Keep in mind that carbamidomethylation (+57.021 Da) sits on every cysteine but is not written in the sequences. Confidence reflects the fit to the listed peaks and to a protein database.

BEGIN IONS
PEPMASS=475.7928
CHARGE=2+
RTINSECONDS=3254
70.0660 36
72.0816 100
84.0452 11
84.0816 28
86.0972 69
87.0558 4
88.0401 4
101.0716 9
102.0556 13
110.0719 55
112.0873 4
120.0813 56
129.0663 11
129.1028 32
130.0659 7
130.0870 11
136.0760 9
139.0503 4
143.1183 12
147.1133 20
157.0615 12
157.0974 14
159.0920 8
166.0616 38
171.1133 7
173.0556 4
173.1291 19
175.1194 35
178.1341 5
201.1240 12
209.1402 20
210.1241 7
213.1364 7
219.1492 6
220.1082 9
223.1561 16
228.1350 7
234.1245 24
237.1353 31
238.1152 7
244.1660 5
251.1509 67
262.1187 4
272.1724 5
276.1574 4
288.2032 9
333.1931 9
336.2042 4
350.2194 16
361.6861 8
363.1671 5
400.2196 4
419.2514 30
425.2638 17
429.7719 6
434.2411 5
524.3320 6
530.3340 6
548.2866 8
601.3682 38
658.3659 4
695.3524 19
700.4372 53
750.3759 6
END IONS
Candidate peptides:
1. LHVAILER | 0.99
Share of listed intensity explained: 52% | Source protein: Plectin (PLEC, Q15149) | Location: 510-517 | Taxon: Homo sapiens | Observed mass: 949.571 Da | Order not shown by the fragments: I5-E7
Peak labels: 175.1194 -> y1 | 530.3340 -> y4 | 601.3682 -> y5 | 700.4372 -> y6 | 419.2514 -> y7++ | 251.1509 -> b2 | 350.2194 -> b3 | 400.2196 -> y3-NH3 | 223.1561 -> a2 | 143.1183 -> int VA-CO | 171.1133 -> int VA | 209.1402 -> int HV-CO | 237.1353 -> int HV | 72.0816 -> imm V | 84.0452 -> imm E-H2O | 86.0972 -> imm L/I | 102.0556 -> imm E | 110.0719 -> imm H | 112.0873 -> imm R-NH3

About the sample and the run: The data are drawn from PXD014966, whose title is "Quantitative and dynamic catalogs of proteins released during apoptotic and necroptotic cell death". The sample under study is from Homo sapiens. Sample details: time: 7 h; method: label-free. Digestion was done with trypsin. Ion dissociation was performed by HCD.